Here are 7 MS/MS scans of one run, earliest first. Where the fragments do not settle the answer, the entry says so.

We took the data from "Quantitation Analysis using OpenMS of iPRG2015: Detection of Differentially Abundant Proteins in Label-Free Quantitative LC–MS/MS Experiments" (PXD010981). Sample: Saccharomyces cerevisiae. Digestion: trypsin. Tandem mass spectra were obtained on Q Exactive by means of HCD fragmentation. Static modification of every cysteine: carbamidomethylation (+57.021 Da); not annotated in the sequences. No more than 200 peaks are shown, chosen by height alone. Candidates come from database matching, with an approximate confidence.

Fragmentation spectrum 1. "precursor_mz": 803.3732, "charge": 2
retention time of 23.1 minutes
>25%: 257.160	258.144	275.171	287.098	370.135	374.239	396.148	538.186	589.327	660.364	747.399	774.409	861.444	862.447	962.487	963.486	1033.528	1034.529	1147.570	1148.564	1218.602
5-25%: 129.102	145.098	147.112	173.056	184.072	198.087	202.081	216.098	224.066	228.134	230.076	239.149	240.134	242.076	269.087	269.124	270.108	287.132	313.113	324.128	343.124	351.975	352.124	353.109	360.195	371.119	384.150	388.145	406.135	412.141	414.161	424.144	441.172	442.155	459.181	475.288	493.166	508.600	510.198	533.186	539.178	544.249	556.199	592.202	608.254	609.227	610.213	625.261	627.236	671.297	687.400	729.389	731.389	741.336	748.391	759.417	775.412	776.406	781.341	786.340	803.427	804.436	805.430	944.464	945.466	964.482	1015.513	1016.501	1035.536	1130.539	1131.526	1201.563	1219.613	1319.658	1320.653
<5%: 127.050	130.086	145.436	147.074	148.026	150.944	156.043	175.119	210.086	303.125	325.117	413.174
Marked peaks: y1-H2O+ = 129.102, y1-NH3+ = 130.086, y1+ = 147.112, b2+ = 173.056, internal NS-H2O = 184.072, internal NT-H2O = 198.087, internal NS = 202.081, internal NT = 216.098, internal VQ = 228.134, internal N(deam)N = 230.076, y2-H2O+ = 257.160, y2-NH3+ = 258.144, b3-H2O+ = 269.087, y2+ = 275.171, b3+ = 287.098, b4-H2O+ = 370.135, b4-NH3+ = 371.119, y3+ = 374.239, b4+ = 388.145, b5-H2O+ = 441.172, b5-NH3+ = 442.155, b5+ = 459.181, y4+ = 475.288, b6-NH3+ = 556.199, y5+ = 589.327, b7-NH3+ = 627.236, y6+ = 660.364, y7-H2O+ = 729.389, y7+ = 747.399, y8+ = 861.444, y8+ isotope = 862.447, y9-NH3+ = 945.466, y9+ = 962.487, y9+ isotope = 963.486, y9+ 2nd isotope = 964.482, y10-H2O+ = 1015.513, y10-NH3+ = 1016.501, y10+ = 1033.528, y10+ isotope = 1034.529, y10+ 2nd isotope = 1035.536, y11-NH3+ = 1130.539, y11+ = 1147.570, y11+ isotope = 1148.564, y12+ = 1218.602, y12+ isotope = 1219.613, y13+ = 1319.658, y13+ isotope = 1320.653
Top candidate: GN(deam)NTANATNSANTVQK (98%)
Calculated mass: 1604.7390 Da
Explained intensity: 68%
Bond coverage: 14 of 15
Stretches of unproven order: G1-N2

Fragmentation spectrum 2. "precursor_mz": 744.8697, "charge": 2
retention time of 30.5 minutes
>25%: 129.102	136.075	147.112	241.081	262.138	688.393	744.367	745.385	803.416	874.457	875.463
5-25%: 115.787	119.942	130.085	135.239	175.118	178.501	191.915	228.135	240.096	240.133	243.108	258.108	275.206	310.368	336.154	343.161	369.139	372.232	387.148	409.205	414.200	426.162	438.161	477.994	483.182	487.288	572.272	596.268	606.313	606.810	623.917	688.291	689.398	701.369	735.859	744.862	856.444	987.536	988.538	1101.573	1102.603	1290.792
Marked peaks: y1-H2O+ = 129.102, y1-NH3+ = 130.085, y1+ = 147.112, internal NI = 228.135, internal EQ-H2O = 240.096, b2-H2O+ = 241.081, internal QN = 243.108, internal EQ = 258.108, y2+ = 275.206, internal ADGV = 343.161, b3-H2O+ = 369.139, b3+ = 387.148, b4-H2O+ = 483.182, b5-H2O+ = 596.268, y11-H2O++ = 606.313, y11-NH3++ = 606.810, y6+ = 688.393, y6+ isotope = 689.398, p-NH3++ = 735.859, p++ = 744.367, p++ isotope = 744.862, y7+ = 803.416, y8-H2O+ = 856.444, y8+ = 874.457, y8+ isotope = 875.463, y9+ = 987.536, y9+ isotope = 988.538, y10+ = 1101.573
Top candidate: EEQNIADGVEQKK with an M+1 precursor (98%)
Calculated mass: 1486.7264 Da
Explained intensity: 66%
Bond coverage: 7 of 12
Stretches of unproven order: E1-Q3, G8-Q11

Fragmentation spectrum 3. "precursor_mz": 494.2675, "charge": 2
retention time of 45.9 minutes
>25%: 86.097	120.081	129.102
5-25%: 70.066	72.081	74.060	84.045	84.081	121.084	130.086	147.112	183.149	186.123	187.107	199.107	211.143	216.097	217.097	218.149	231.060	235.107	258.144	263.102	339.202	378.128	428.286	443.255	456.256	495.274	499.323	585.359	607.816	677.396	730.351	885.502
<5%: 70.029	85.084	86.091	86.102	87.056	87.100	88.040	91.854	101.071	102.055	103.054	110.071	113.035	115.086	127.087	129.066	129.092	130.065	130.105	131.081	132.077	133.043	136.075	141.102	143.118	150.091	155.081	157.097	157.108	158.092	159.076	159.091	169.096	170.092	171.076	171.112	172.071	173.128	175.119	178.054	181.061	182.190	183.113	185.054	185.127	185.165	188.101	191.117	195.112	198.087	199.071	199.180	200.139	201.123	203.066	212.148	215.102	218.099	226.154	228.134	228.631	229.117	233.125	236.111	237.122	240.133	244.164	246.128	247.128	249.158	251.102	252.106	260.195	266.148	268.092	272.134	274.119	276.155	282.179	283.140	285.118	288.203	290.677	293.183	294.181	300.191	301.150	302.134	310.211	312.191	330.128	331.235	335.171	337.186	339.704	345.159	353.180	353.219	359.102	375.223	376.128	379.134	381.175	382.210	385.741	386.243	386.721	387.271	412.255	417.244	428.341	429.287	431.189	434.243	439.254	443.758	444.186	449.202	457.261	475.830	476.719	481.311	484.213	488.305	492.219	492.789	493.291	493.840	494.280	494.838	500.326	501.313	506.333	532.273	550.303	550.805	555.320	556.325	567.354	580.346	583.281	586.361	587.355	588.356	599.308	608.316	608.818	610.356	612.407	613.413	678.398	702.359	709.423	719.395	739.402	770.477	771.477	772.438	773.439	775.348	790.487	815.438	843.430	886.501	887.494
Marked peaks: immonium P = 70.066, a1+ = 74.060, immonium K-NH3 = 84.081, immonium K-NH3 isotope = 85.084, immonium L/I = 86.097, immonium N = 87.056, immonium L/I isotope = 87.100, y1-H2O+ = 129.102, y1-NH3+ = 130.086, y1-H2O+ isotope = 130.105, immonium C(cam) = 133.043, y1+ = 147.112, a2+ = 188.101, b2-H2O+ = 198.087, b2-NH3+ = 199.071, y2-H2O+ = 200.139, y2-NH3+ = 201.123, b2+ = 216.097, y2+ = 218.149, internal LAP = 282.179, y3+ = 331.235, internal CLA = 345.159, internal APLA = 353.219, b3-NH3+ = 359.102, b3+ = 376.128, y7++ = 386.721, y4+ = 428.286, y4+ isotope = 429.287, y5+ = 499.323, y5+ isotope = 500.326, y6+ = 612.407, y6+ isotope = 613.413, y7+ = 772.438, y7+ isotope = 773.439
Top candidate: TNCLAPLAK (99%)
Calculated mass: 986.5219 Da
Explained intensity: 29%
Bond coverage: 7 of 8
Stretches of unproven order: T1-N2

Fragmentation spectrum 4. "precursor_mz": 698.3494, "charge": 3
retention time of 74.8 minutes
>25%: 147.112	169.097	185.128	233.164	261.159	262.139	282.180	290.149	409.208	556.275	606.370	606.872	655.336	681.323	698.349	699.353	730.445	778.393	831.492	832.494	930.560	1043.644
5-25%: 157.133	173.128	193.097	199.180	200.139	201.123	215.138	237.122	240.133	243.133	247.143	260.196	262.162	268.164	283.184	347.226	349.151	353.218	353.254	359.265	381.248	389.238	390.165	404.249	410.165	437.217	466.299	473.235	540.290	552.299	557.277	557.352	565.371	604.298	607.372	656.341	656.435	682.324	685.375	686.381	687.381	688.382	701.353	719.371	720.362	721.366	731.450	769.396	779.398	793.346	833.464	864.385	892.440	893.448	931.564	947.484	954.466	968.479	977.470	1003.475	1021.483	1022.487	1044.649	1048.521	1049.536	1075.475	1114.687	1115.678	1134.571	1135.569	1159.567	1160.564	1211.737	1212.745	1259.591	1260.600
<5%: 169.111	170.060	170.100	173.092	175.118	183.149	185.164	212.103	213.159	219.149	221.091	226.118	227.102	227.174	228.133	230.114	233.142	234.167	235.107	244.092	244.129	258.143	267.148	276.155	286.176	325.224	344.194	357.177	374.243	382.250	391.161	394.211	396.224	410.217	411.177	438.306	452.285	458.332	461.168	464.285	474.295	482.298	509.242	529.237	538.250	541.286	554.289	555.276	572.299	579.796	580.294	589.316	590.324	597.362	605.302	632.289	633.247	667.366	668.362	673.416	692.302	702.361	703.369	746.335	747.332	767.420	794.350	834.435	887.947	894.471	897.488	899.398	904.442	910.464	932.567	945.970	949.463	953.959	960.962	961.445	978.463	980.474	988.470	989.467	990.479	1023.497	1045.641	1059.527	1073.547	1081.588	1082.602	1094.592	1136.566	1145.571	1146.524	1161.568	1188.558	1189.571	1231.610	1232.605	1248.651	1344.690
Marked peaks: y1+ = 147.112, a2+ = 157.133, b2+ = 185.128, y2+ = 260.196, b3-H2O+ = 268.164, b3+ = 286.176, y6++ = 344.194, y3+ = 347.226, y4+ = 404.249, y7-NH3++ = 409.208, y6+ = 687.381, y6+ isotope = 688.382, p+++ = 698.349, y15++ = 904.442, y16-H2O++ = 945.970, b8+ = 977.470, y17++ = 990.479, y11+ = 1231.610, y11+ isotope = 1232.605, b11+ = 1259.591, b11+ isotope = 1260.600
Top candidate: IATYQERDPANFPWGSLK (40%); else another sequence or form (60%)

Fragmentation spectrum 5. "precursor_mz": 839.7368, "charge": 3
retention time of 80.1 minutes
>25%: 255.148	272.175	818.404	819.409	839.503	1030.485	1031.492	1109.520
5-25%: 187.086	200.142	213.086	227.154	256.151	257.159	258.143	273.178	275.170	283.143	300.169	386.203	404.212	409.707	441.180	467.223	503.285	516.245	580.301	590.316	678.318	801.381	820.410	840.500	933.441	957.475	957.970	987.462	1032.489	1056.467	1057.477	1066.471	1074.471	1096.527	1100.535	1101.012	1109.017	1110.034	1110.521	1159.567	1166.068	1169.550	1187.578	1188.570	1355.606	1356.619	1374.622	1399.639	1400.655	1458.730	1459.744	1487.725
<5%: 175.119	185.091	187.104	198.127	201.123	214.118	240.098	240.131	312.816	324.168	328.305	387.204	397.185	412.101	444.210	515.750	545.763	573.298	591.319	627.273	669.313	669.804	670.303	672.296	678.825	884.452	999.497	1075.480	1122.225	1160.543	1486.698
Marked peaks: internal PD-CO = 185.091, internal LS = 201.123, internal PD = 213.086, y2-H2O+ = 257.159, y2-NH3+ = 258.143, a2+ = 272.175, a2+ isotope = 273.178, y2+ = 275.170, b2+ = 300.169, y3-H2O+ = 386.203, y3-H2O+ isotope = 387.204, y3+ = 404.212, y7++ = 409.707, internal PDPM = 441.180, internal N(deam)QSL = 444.210, y8++ = 467.223, y4+ = 503.285, y9++ = 515.750, y5-NH3+ = 573.298, y5+ = 590.316, y5+ isotope = 591.319, y7-NH3+ = 801.381, y7+ = 818.404, y7+ isotope = 819.409, y7+ 2nd isotope = 820.410, y8+ = 933.441, y9+ = 1030.485, y9+ isotope = 1031.492, y9+ 2nd isotope = 1032.489, y20-H2O++ = 1100.535, y20-NH3++ = 1101.012, y20++ = 1109.520, y21++ = 1166.068, b12-H2O+ = 1356.619, b12+ = 1374.622, b13+ = 1487.725
Top candidate: WLSTDLRDGN(deam)QSLPDPMSVEQK (35%); else WLSTDLRDGNQ(deam)SLPDPMSVEQK (10%); else another sequence or form (55%)

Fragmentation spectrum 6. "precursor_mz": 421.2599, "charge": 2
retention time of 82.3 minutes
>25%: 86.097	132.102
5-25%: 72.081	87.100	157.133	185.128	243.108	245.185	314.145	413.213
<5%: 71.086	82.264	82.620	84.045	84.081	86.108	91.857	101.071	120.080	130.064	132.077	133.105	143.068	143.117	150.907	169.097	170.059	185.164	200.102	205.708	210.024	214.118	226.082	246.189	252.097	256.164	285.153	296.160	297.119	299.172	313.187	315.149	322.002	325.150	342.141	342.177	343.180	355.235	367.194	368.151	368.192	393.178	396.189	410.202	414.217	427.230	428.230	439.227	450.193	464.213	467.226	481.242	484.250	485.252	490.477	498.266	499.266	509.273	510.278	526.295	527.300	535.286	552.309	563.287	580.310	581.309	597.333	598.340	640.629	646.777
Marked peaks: immonium V = 72.081, immonium Q-NH3 = 84.045, immonium L/I = 86.097, immonium L/I isotope = 87.100, immonium Q = 101.071, y1+ = 132.102, y1+ isotope = 133.105, internal AI-CO = 157.133, internal AI = 185.128, internal QA = 200.102, b2+ = 214.118, internal NQ = 243.108, y2+ = 245.185, y2+ isotope = 246.189, internal AIA = 256.164, internal QAI = 313.187, internal NQA = 314.145, internal NQA isotope = 315.149, b3-NH3+ = 325.150, b3+ = 342.177, b3+ isotope = 343.180, b4-NH3+ = 396.189, b4+ = 413.213, b4+ isotope = 414.217, internal NQAI = 427.230, internal NQAI isotope = 428.230, b5-NH3+ = 509.273, b5-NH3+ isotope = 510.278, b5+ = 526.295, b5+ isotope = 527.300, b6-NH3+ = 580.310, b6-NH3+ isotope = 581.309, b6+ = 597.333, b6+ isotope = 598.340
Top candidate: VNQAIALL (99%)
Calculated mass: 840.5069 Da
Explained intensity: 85%
Bond coverage: 6 of 7
Stretches of unproven order: V1-N2

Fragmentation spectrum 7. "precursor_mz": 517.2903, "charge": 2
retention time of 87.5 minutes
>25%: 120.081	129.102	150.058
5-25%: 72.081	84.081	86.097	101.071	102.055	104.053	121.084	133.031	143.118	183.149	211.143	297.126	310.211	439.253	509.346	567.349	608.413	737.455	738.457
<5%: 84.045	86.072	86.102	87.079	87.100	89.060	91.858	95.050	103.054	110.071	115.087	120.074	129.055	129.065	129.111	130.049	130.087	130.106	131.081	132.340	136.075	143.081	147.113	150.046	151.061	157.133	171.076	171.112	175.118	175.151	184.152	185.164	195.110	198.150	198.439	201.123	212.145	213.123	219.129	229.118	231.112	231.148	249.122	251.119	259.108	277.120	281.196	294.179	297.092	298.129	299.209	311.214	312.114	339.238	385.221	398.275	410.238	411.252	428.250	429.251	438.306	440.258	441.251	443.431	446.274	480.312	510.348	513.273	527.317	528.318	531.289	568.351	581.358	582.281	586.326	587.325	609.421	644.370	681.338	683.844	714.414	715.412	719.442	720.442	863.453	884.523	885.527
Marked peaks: immonium V = 72.081, immonium E-H2O = 84.045, immonium K-NH3 = 84.081, immonium L/I = 86.097, immonium L/I isotope = 87.100, immonium E = 102.055, immonium M = 104.053, immonium F = 120.081, immonium F isotope = 121.084, a2+ = 143.118, y1+ = 150.058, y1+ isotope = 151.061, b2+ = 171.112, internal PI-CO = 183.149, internal PI-CO isotope = 184.152, internal VE-CO = 201.123, internal PI = 211.143, internal PI isotope = 212.145, internal VE = 229.118, internal EF-CO = 249.122, internal EF-H2O = 259.108, internal EF = 277.120, b3-H2O+ = 281.196, y2+ = 297.126, y2+ isotope = 298.129, b3+ = 299.209, internal PIV = 310.211, internal PIV isotope = 311.214, internal LKP = 339.238, internal KPIV = 438.306, internal PIVE = 439.253, internal PIVE isotope = 440.258, b5+ = 509.346, b5+ isotope = 510.348, internal PIVEF = 586.326, internal PIVEF isotope = 587.325, b6+ = 608.413, b6+ isotope = 609.421, b7-H2O+ = 719.442, b7-H2O+ isotope = 720.442, b7+ = 737.455, b7+ isotope = 738.457, b8+ = 884.523, b8+ isotope = 885.527
Top candidate: GLKPIVEFM (98%)
Calculated mass: 1032.5678 Da
Explained intensity: 76%
Bond coverage: 6 of 8
Stretches of unproven order: G1-L2, P4-I5